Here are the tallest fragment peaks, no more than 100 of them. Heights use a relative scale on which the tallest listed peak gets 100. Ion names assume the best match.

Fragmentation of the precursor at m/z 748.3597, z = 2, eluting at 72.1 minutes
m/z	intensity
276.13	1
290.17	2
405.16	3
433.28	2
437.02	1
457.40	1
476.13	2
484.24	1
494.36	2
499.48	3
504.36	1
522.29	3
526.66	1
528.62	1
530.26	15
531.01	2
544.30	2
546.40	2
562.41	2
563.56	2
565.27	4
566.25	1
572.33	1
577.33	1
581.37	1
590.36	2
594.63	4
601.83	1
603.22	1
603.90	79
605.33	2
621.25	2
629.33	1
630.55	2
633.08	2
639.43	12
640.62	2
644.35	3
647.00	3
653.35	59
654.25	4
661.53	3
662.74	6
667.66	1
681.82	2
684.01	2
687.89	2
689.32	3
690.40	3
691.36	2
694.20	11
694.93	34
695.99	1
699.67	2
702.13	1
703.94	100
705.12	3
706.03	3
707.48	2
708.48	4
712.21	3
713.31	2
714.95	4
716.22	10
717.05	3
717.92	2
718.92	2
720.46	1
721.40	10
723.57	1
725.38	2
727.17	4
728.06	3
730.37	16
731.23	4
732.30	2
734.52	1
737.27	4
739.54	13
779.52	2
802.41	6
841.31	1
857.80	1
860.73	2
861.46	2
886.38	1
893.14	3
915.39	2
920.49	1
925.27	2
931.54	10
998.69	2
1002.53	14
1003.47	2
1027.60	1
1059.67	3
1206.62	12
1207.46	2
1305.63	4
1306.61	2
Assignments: y3 +VTA at 290.17; y5 +GM[Oxidation] at 494.36; y6 +A at 565.27; y7 +E at 694.20; b5 at 802.41; b6 +E at 931.54; b7 +A at 1002.53; b8 +G at 1059.67; b9 +M[Oxidation] at 1206.62; b10 +V at 1305.63; a3 at 544.30; precursor-18^2 at 739.54; y6 isotope at 566.25; b7 isotope at 1003.47; b9 isotope at 1207.46; b10 isotope at 1306.61
Proposed sequence: [TMT6plex]-QVDTEEAGM[Oxidation]VTA
Posterior probability: 90%
Mods: a TMT 6/10/11-plex tag on the N-terminus and oxidation on M9
Elemental formula: C58[13C]4H103N14[15N]O25S
Precursor error: -1.8 ppm
Explained intensity: 15%
Bonds covered: 6 of 11
Source protein: PC4 and SFRS1-interacting protein (Psip1, Q99JF8)
Position in protein: 156-167
Organism: Mus musculus
Peptide ends: one end was not made by the enzyme

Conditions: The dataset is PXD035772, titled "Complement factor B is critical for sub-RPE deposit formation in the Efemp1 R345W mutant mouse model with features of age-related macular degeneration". Species of origin: Mus musculus. The protease used was trypsin. Data were collected with CID fragmentation on Orbitrap Fusion Lumos. Fragment masses are of low resolution, good to about 0.5 m/z.